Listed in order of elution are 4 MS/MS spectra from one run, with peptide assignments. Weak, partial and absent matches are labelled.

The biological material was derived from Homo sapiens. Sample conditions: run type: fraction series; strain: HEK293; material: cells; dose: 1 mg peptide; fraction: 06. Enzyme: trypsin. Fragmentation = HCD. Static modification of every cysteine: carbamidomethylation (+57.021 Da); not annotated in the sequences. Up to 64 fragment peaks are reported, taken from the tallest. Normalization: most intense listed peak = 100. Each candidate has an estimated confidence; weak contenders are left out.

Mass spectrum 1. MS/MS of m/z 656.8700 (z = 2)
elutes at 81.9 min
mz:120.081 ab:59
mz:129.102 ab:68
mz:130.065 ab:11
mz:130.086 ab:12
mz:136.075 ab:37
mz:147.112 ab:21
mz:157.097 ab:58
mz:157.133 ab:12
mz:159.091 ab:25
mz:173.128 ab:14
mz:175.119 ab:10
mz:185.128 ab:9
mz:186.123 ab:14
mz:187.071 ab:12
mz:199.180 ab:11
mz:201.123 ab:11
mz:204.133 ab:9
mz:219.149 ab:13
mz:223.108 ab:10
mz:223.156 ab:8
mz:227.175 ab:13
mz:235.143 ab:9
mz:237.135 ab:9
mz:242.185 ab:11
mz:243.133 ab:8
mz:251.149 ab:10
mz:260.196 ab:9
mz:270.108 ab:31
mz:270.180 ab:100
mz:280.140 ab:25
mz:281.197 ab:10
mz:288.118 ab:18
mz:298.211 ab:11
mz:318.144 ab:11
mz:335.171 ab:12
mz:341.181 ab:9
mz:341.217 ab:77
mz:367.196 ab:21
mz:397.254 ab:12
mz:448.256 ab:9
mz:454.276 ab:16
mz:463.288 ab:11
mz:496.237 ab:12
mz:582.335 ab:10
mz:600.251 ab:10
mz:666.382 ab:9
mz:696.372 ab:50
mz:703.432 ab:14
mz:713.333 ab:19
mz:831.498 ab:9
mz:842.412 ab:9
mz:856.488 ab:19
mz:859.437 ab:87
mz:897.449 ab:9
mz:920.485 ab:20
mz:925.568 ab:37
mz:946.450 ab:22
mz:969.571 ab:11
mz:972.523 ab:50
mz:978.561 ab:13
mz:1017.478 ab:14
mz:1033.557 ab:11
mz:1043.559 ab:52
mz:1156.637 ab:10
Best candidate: [Carbamyl]-LLALYNQGHIK
Confidence in the match: confident, 99%
Matched peaks:
mz:120.081 ab:59 "unknown"
mz:129.102 ab:68 "a1"
mz:130.065 ab:11 "unknown"
mz:130.086 ab:12 "y1-NH3"
mz:136.075 ab:37 "immonium Y"
mz:147.112 ab:21 "y1"
mz:157.097 ab:58 "b1"
mz:157.133 ab:12 "int(LA-CO)"
mz:159.091 ab:25 "unknown"
mz:173.128 ab:14 "unknown"
mz:175.119 ab:10 "unknown"
mz:185.128 ab:9 "int(LA)"
mz:186.123 ab:14 "unknown"
mz:187.071 ab:12 "unknown"
mz:199.180 ab:11 "unknown"
mz:201.123 ab:11 "unknown"
mz:204.133 ab:9 "unknown"
mz:219.149 ab:13 "unknown"
mz:223.108 ab:10 "unknown"
mz:223.156 ab:8 "int(HI-CO)"
mz:227.175 ab:13 "unknown"
mz:235.143 ab:9 "unknown"
mz:237.135 ab:9 "unknown"
mz:242.185 ab:11 "a2"
mz:243.133 ab:8 "unknown"
mz:251.149 ab:10 "int(HI)"
mz:260.196 ab:9 "y2"
mz:270.108 ab:31 "unknown"
mz:270.180 ab:100 "b2"
mz:280.140 ab:25 "unknown"
mz:281.197 ab:10 "unknown"
mz:288.118 ab:18 "unknown"
mz:298.211 ab:11 "int(LAL)"
mz:318.144 ab:11 "unknown"
mz:335.171 ab:12 "unknown"
mz:341.181 ab:9 "unknown"
mz:341.217 ab:77 "b3"
mz:367.196 ab:21 "unknown"
mz:397.254 ab:12 "y3"
mz:448.256 ab:9 "unknown"
mz:454.276 ab:16 "y4"
mz:463.288 ab:11 "unknown"
mz:496.237 ab:12 "unknown"
mz:582.335 ab:10 "y5"
mz:600.251 ab:10 "unknown"
mz:666.382 ab:9 "unknown"
mz:696.372 ab:50 "y6"
mz:703.432 ab:14 "unknown"
mz:713.333 ab:19 "unknown"
mz:831.498 ab:9 "unknown"
mz:842.412 ab:9 "y7-NH3"
mz:856.488 ab:19 "unknown"
mz:859.437 ab:87 "y7"
mz:897.449 ab:9 "unknown"
mz:920.485 ab:20 "unknown"
mz:925.568 ab:37 "unknown"
mz:946.450 ab:22 "unknown"
mz:969.571 ab:11 "unknown"
mz:972.523 ab:50 "y8"
mz:978.561 ab:13 "unknown"
mz:1017.478 ab:14 "unknown"
mz:1033.557 ab:11 "unknown"
mz:1043.559 ab:52 "y9"
mz:1156.637 ab:10 "y10"

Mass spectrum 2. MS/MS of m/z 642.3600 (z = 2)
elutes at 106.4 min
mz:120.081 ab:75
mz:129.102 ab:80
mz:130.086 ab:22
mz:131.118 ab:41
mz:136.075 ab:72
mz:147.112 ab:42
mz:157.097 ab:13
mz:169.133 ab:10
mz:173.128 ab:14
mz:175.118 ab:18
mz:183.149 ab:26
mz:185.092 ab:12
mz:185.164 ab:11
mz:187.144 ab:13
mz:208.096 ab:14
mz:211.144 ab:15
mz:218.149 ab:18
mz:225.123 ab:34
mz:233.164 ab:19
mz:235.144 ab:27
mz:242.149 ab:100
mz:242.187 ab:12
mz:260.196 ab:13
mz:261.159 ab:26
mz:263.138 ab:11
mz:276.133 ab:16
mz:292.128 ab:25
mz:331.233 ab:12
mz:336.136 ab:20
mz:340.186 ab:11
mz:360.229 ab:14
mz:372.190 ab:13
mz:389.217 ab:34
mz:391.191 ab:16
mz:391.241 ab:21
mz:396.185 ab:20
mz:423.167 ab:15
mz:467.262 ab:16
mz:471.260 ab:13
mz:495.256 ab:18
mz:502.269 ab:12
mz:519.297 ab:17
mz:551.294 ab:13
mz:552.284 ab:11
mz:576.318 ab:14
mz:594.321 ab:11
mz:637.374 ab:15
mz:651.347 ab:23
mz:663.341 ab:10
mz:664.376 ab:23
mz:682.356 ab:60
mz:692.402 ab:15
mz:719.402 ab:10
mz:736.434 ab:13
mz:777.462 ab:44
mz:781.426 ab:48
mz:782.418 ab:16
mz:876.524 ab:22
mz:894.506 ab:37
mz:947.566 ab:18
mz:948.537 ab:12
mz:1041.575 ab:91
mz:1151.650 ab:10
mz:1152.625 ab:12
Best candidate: IQFLVYQMLK via the M+1 peak
Confidence in the match: probable, 90%
Matched peaks:
mz:120.081 ab:75 "immonium F"
mz:129.102 ab:80 "y1-H2O"
mz:130.086 ab:22 "y1-NH3"
mz:131.118 ab:41 "unknown"
mz:136.075 ab:72 "immonium Y"
mz:147.112 ab:42 "y1"
mz:157.097 ab:13 "unknown"
mz:169.133 ab:10 "unknown"
mz:173.128 ab:14 "unknown"
mz:175.118 ab:18 "unknown"
mz:183.149 ab:26 "unknown"
mz:185.092 ab:12 "unknown"
mz:185.164 ab:11 "unknown"
mz:187.144 ab:13 "unknown"
mz:208.096 ab:14 "unknown"
mz:211.144 ab:15 "unknown"
mz:218.149 ab:18 "unknown"
mz:225.123 ab:34 "b2-NH3"
mz:233.164 ab:19 "int(FL-CO)"
mz:235.144 ab:27 "int(VY-CO)"
mz:242.149 ab:100 "b2"
mz:242.187 ab:12 "y2-H2O"
mz:260.196 ab:13 "y2"
mz:261.159 ab:26 "int(FL)"
mz:263.138 ab:11 "int(VY)"
mz:276.133 ab:16 "int(QF)"
mz:292.128 ab:25 "int(YQ)"
mz:331.233 ab:12 "unknown"
mz:336.136 ab:20 "unknown"
mz:340.186 ab:11 "unknown"
mz:360.229 ab:14 "int(FLV)"
mz:372.190 ab:13 "b3-NH3"
mz:389.217 ab:34 "b3"
mz:391.191 ab:16 "unknown"
mz:391.241 ab:21 "unknown"
mz:396.185 ab:20 "unknown"
mz:423.167 ab:15 "int(YQM)"
mz:467.262 ab:16 "unknown"
mz:471.260 ab:13 "unknown"
mz:495.256 ab:18 "unknown"
mz:502.269 ab:12 "y4-NH3"
mz:519.297 ab:17 "y4"
mz:551.294 ab:13 "unknown"
mz:552.284 ab:11 "unknown"
mz:576.318 ab:14 "unknown"
mz:594.321 ab:11 "unknown"
mz:637.374 ab:15 "unknown"
mz:651.347 ab:23 "unknown"
mz:663.341 ab:10 "unknown"
mz:664.376 ab:23 "unknown"
mz:682.356 ab:60 "y5"
mz:692.402 ab:15 "unknown"
mz:719.402 ab:10 "unknown"
mz:736.434 ab:13 "unknown"
mz:777.462 ab:44 "unknown"
mz:781.426 ab:48 "y6"
mz:782.418 ab:16 "unknown"
mz:876.524 ab:22 "unknown"
mz:894.506 ab:37 "y7"
mz:947.566 ab:18 "unknown"
mz:948.537 ab:12 "unknown"
mz:1041.575 ab:91 "y8"
mz:1151.650 ab:10 "unknown"
mz:1152.625 ab:12 "unknown"

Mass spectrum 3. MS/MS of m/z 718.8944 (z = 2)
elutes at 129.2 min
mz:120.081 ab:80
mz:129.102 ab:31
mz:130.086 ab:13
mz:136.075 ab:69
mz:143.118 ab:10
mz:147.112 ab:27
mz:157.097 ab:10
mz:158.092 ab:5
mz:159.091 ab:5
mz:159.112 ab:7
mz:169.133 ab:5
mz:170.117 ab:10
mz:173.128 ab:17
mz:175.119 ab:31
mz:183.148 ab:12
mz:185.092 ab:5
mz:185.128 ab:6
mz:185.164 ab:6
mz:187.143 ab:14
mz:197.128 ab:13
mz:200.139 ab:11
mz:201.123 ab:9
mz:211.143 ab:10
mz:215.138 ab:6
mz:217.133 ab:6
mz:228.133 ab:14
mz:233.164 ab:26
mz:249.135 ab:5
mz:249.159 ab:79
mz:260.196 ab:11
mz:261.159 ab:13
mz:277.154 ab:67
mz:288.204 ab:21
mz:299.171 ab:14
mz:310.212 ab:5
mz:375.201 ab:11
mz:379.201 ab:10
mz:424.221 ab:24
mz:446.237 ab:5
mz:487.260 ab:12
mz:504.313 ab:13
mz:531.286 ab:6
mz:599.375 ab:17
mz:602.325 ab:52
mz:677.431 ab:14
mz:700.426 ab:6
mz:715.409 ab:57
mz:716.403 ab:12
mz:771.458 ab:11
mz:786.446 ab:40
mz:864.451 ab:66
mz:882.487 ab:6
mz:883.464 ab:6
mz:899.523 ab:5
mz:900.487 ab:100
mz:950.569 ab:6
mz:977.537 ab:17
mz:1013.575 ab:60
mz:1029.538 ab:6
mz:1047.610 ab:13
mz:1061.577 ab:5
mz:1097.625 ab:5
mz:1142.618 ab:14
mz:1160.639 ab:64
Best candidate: YLFLNAIANQ[Deamidated]LR
Confidence in the match: likely, 75%
Competing matches: YLFLNAIAN[Deamidated]QLR [unlikely, 20%]
Matched peaks, assuming the first:
mz:120.081 ab:80 "immonium F"
mz:129.102 ab:31 "unknown"
mz:130.086 ab:13 "unknown"
mz:136.075 ab:69 "immonium Y"
mz:143.118 ab:10 "unknown"
mz:147.112 ab:27 "unknown"
mz:157.097 ab:10 "unknown"
mz:158.092 ab:5 "y1-NH3"
mz:159.091 ab:5 "unknown"
mz:159.112 ab:7 "unknown"
mz:169.133 ab:5 "unknown"
mz:170.117 ab:10 "unknown"
mz:173.128 ab:17 "unknown"
mz:175.119 ab:31 "y1"
mz:183.148 ab:12 "unknown"
mz:185.092 ab:5 "unknown"
mz:185.128 ab:6 "int(AI)"
mz:185.164 ab:6 "unknown"
mz:187.143 ab:14 "unknown"
mz:197.128 ab:13 "unknown"
mz:200.139 ab:11 "int(LN-CO)"
mz:201.123 ab:9 "unknown"
mz:211.143 ab:10 "unknown"
mz:215.138 ab:6 "unknown"
mz:217.133 ab:6 "unknown"
mz:228.133 ab:14 "int(LN)"
mz:233.164 ab:26 "int(LF-CO)"
mz:249.135 ab:5 "unknown"
mz:249.159 ab:79 "a2"
mz:260.196 ab:11 "unknown"
mz:261.159 ab:13 "int(LF)"
mz:277.154 ab:67 "b2"
mz:288.204 ab:21 "y2"
mz:299.171 ab:14 "int(LNA)"
mz:310.212 ab:5 "unknown"
mz:375.201 ab:11 "int(FLN)"
mz:379.201 ab:10 "unknown"
mz:424.221 ab:24 "b3"
mz:446.237 ab:5 "int(FLNA)"
mz:487.260 ab:12 "unknown"
mz:504.313 ab:13 "unknown"
mz:531.286 ab:6 "y4"
mz:599.375 ab:17 "unknown"
mz:602.325 ab:52 "y5"
mz:677.431 ab:14 "unknown"
mz:700.426 ab:6 "unknown"
mz:715.409 ab:57 "y6"
mz:716.403 ab:12 "unknown"
mz:771.458 ab:11 "unknown"
mz:786.446 ab:40 "y7"
mz:864.451 ab:66 "unknown"
mz:882.487 ab:6 "unknown"
mz:883.464 ab:6 "y8-NH3"
mz:899.523 ab:5 "unknown"
mz:900.487 ab:100 "y8"
mz:950.569 ab:6 "unknown"
mz:977.537 ab:17 "unknown"
mz:1013.575 ab:60 "y9"
mz:1029.538 ab:6 "unknown"
mz:1047.610 ab:13 "unknown"
mz:1061.577 ab:5 "unknown"
mz:1097.625 ab:5 "unknown"
mz:1142.618 ab:14 "unknown"
mz:1160.639 ab:64 "y10"

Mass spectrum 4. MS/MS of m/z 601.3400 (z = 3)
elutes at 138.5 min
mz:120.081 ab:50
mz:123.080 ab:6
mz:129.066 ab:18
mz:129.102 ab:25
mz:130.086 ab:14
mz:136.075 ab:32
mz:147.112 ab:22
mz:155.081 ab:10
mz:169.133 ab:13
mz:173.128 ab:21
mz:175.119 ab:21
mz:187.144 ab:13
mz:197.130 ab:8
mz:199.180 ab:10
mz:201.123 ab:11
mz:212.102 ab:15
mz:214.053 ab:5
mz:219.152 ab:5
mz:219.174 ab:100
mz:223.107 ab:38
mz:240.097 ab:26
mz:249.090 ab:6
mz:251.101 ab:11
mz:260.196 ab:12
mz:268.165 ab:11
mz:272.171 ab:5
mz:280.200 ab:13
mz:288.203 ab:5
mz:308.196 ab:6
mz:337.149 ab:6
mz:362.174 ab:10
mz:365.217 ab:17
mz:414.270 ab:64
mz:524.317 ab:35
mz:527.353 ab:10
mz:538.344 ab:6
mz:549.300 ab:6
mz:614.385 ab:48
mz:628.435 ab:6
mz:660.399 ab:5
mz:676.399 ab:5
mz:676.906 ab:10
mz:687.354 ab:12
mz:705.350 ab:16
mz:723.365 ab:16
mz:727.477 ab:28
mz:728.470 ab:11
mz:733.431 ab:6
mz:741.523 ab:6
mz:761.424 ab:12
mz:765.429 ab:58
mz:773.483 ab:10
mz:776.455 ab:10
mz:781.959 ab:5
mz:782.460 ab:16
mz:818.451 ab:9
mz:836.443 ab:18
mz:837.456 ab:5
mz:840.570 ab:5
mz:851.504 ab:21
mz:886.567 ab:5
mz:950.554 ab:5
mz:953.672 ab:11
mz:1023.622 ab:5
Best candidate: [Gln->pyro-Glu]-QQPPLGPSSSLLSLPGLK
Confidence in the match: confident, 99%
Matched peaks:
mz:120.081 ab:50 "unknown"
mz:123.080 ab:6 "unknown"
mz:129.066 ab:18 "unknown"
mz:129.102 ab:25 "y1-H2O"
mz:130.086 ab:14 "y1-NH3"
mz:136.075 ab:32 "unknown"
mz:147.112 ab:22 "y1"
mz:155.081 ab:10 "unknown"
mz:169.133 ab:13 "unknown"
mz:173.128 ab:21 "unknown"
mz:175.119 ab:21 "unknown"
mz:187.144 ab:13 "unknown"
mz:197.130 ab:8 "unknown"
mz:199.180 ab:10 "unknown"
mz:201.123 ab:11 "unknown"
mz:212.102 ab:15 "a2"
mz:214.053 ab:5 "unknown"
mz:219.152 ab:5 "unknown"
mz:219.174 ab:100 "unknown"
mz:223.107 ab:38 "unknown"
mz:240.097 ab:26 "b2"
mz:249.090 ab:6 "unknown"
mz:251.101 ab:11 "unknown"
mz:260.196 ab:12 "y2"
mz:268.165 ab:11 "int(PLG)"
mz:272.171 ab:5 "unknown"
mz:280.200 ab:13 "unknown"
mz:288.203 ab:5 "unknown"
mz:308.196 ab:6 "int(PPL)"
mz:337.149 ab:6 "b3"
mz:362.174 ab:10 "unknown"
mz:365.217 ab:17 "int(PPLG)"
mz:414.270 ab:64 "y4"
mz:524.317 ab:35 "unknown"
mz:527.353 ab:10 "y5"
mz:538.344 ab:6 "unknown"
mz:549.300 ab:6 "int(PPLGPS)"
mz:614.385 ab:48 "y6"
mz:628.435 ab:6 "unknown"
mz:660.399 ab:5 "unknown"
mz:676.399 ab:5 "y14-NH3++"
mz:676.906 ab:10 "unknown"
mz:687.354 ab:12 "unknown"
mz:705.350 ab:16 "unknown"
mz:723.365 ab:16 "unknown"
mz:727.477 ab:28 "unknown"
mz:728.470 ab:11 "unknown"
mz:733.431 ab:6 "y15++"
mz:741.523 ab:6 "unknown"
mz:761.424 ab:12 "unknown"
mz:765.429 ab:58 "unknown"
mz:773.483 ab:10 "unknown"
mz:776.455 ab:10 "unknown"
mz:781.959 ab:5 "y16++"
mz:782.460 ab:16 "unknown"
mz:818.451 ab:9 "unknown"
mz:836.443 ab:18 "unknown"
mz:837.456 ab:5 "unknown"
mz:840.570 ab:5 "unknown"
mz:851.504 ab:21 "unknown"
mz:886.567 ab:5 "unknown"
mz:950.554 ab:5 "unknown"
mz:953.672 ab:11 "unknown"
mz:1023.622 ab:5 "unknown"